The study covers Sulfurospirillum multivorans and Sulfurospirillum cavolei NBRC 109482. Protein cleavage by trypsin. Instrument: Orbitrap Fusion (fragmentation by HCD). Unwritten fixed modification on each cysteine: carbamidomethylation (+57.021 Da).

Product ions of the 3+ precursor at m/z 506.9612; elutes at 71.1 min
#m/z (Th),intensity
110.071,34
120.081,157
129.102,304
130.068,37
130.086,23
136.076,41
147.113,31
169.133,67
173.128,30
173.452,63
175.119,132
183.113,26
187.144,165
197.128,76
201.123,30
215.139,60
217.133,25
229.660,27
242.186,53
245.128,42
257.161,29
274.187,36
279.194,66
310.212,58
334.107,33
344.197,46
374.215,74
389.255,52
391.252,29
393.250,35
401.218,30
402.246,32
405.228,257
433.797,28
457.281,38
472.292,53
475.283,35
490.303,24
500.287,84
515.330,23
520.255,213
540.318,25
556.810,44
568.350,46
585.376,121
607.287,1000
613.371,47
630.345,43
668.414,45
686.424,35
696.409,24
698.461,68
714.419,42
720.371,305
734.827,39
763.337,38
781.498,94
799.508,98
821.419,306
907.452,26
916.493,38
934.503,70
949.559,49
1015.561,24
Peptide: LKFPVLTISDMVR (prob. 99%)
Modifications: none; Elemental formula: C70H119N17O18S; Mass error: -1.4 ppm; Backbone bonds with an ion: 10 of 12; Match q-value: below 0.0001; Observed mass: 1517.862 Da
Annotated peaks: {"120.081": "imm. F", "169.133": "int(PV-CO)", "173.128": "int(IS-CO)", "175.119": "y1", "183.113": "int(IS-H2O)", "187.144": "int(LT-CO)", "197.128": "int(PV)", "201.123": "int(IS)", "215.139": "int(LT)", "217.133": "int(FP-CO)", "242.186": "b2", "245.128": "int(FP)", "257.161": "y2-NH3", "274.187": "y2", "310.212": "int(PVL)", "334.107": "int(SDM)", "344.197": "int(FPV)", "389.255": "b3", "391.252": "b7-H2O^2", "405.228": "y3", "457.281": "int(FPVL)", "472.292": "int(KFPV)", "520.255": "y4", "556.810": "y10-H2O^2", "568.350": "b5-NH3", "585.376": "b5", "607.287": "y5", "630.345": "y11-H2O^2", "698.461": "b6", "720.371": "y6", "781.498": "b7-H2O", "799.508": "b7", "821.419": "y7", "916.493": "y8-H2O", "934.503": "y8", "1015.561": "y9-H2O"}